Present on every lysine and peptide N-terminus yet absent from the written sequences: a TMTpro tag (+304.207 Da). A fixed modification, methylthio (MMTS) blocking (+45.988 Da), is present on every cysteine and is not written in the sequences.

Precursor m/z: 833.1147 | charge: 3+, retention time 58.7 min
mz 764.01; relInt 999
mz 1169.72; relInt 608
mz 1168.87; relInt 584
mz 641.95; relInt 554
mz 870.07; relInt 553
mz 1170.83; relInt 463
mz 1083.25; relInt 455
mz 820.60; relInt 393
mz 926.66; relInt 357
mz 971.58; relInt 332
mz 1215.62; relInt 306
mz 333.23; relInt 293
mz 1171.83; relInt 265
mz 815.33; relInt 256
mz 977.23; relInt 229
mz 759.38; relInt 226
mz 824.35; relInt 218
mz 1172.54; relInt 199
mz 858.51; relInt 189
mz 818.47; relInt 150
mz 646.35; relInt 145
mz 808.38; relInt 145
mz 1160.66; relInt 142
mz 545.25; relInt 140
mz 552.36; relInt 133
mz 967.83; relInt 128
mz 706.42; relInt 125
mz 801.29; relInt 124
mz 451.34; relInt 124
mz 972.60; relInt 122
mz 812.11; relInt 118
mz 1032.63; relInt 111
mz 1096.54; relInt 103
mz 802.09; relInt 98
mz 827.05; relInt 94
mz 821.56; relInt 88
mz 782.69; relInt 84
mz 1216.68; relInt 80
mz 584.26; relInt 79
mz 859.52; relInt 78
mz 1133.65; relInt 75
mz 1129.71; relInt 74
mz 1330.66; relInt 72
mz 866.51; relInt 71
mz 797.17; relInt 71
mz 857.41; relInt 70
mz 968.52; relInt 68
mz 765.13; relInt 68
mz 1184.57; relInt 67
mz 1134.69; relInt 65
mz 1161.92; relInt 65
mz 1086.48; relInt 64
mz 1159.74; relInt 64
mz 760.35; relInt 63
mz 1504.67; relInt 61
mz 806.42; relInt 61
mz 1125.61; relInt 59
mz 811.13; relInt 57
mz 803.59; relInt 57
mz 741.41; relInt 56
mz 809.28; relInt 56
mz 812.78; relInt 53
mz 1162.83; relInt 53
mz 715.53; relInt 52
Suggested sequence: ETKAEDEDIVLTPDGTR, firm, 99%
Chemical formula: C94[13C]14H179N23[15N]4O39 | Monoisotopic mass: 2496.3205 Da | Intensity explained: 53% | Source protein: Partitioning defective 3 homolog (PARD3, Q8TEW0) | Protein positions: 568-584 | Taxon: Homo sapiens
Fragment matches: [(333.23, "y3"), (545.25, "y5"), (646.35, "y6"), (759.38, "y7"), (858.51, "y8"), (971.58, "y9"), (1086.48, "y10"), (1215.62, "y11"), (1330.66, "y12"), (1032.63, "y16^2+"), (641.95, "b6^2+"), (706.42, "b7^2+"), (764.01, "b8^2+"), (820.60, "b9^2+"), (870.07, "b10^2+"), (926.66, "b11^2+"), (977.23, "b12^2+"), (1083.25, "b14^2+"), (741.41, "y7-H2O"), (827.05, "parent-H2O^3+"), (760.35, "y7 13C"), (859.52, "y8 13C"), (972.60, "y9 13C"), (1216.68, "y11 13C")]

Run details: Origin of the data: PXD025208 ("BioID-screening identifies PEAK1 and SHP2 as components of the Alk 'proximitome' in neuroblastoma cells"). Species of origin: Homo sapiens. Sample details: strain: neuroblastoma cell line expressing inducible ALK-BirA*; material: cells; extract: streptavidin pull-down of biotinylated proteins. The enzyme used for digestion was trypsin. The instrument in this experiment was Orbitrap Fusion Lumos; ions were fragmented by CID. MS2 resolution: low (0.5 m/z tolerance).